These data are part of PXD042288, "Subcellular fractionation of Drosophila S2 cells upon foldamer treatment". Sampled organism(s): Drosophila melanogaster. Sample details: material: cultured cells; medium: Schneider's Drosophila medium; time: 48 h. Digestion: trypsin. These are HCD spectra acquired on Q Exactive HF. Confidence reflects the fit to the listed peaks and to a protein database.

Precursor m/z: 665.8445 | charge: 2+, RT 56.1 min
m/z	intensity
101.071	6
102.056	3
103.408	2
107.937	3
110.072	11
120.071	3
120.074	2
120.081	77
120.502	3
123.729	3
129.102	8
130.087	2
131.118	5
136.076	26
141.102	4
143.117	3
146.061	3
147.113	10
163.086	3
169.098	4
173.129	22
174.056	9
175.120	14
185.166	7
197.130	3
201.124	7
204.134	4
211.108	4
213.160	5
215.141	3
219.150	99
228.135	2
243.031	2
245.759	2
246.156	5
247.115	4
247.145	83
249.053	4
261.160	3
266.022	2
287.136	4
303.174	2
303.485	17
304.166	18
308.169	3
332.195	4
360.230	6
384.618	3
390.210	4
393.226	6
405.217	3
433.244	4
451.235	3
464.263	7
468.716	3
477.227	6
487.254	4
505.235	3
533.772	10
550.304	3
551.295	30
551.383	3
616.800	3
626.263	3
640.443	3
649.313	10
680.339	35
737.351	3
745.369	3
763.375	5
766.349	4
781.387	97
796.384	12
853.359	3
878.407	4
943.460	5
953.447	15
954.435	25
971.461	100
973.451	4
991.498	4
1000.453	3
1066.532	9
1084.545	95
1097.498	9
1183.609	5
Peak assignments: y1 (175.120), y2 (246.156), y3 (393.226), y4 (464.263), y5 (551.295), y6 (680.339), y7 (781.387), y8 (971.461), y9 (1084.545), y10 (1183.609), b2 (247.145), b3 (360.230), b4 (550.304), y7-H2O (763.375), y8-H2O (953.447), y8-NH3 (954.435), y8-H2O++ (477.227), y9-H2O (1066.532), y9-H2O++ (533.772), a2 (219.150), int VI-CO (185.166), int VI (213.160), int IW[+3.9949] (304.166), int IW[+3.9949]T (405.217), imm E (102.056), imm F (120.081)
Ranked matches:
#1 FVIW[+3.9949]TESAFAR, probability 90%
Theoretical neutral mass: 1329.6717 Da
Precursor mass error: +2.0 ppm
Explained intensity: 72%
Bond coverage: 10 of 10
Taxon: Drosophila melanogaster
Measured neutral mass: 1329.674 Da